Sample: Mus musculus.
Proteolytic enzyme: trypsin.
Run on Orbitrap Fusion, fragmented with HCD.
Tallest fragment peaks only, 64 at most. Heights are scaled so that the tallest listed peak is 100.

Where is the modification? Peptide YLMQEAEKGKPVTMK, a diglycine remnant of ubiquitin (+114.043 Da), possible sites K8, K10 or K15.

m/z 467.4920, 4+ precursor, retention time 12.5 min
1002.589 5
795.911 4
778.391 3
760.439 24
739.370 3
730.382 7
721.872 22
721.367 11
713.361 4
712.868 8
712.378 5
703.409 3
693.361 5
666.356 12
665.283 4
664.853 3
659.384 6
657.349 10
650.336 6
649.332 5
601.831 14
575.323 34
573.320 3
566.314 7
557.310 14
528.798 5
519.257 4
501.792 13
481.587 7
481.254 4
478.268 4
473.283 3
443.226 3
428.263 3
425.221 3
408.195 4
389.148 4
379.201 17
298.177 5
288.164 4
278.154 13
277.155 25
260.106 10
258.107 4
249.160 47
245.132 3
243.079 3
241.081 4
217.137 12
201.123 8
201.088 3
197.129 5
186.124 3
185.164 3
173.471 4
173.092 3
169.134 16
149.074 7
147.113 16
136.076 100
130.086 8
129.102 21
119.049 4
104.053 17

Result: site K8, YLMQEAEK(gg)GKPVTMK. A modification at K8 accounts for y6 at 703.409 and y7 at 760.439, whereas one at K10 does not. y3 at 379.201, y5 at 575.323 and y7 at 760.439 can be explained by K8 but not by K15.

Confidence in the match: 98%
Assigned peaks:
104.053: immonium M
129.102: y1-H2O
130.086: y1-NH3
136.076: immonium Y
147.113: y1
169.134: int. PV-CO
173.092: int. EA-CO
186.124: int. GK
197.129: int. PV
201.088: int. EA
201.123: int. VT
217.137: int. LM-CO
245.132: int. LM
249.160: a2
258.107: int. QE
260.106: int. MQ
277.155: b2
278.154: y2
288.164: y5++
298.177: int. PVT
379.201: y3
389.148: int. MQE
408.195: b3
428.263: int. K(gg)GK
443.226: int. AEK(gg)
478.268: y4
501.792: y8++
557.310: y5-H2O
566.314: y9++
575.323: y5
601.831: y10++
657.349: y11-H2O++
666.356: y11++
703.409: y6
721.872: y12-NH3++
730.382: y12++
760.439: y7
795.911: y13++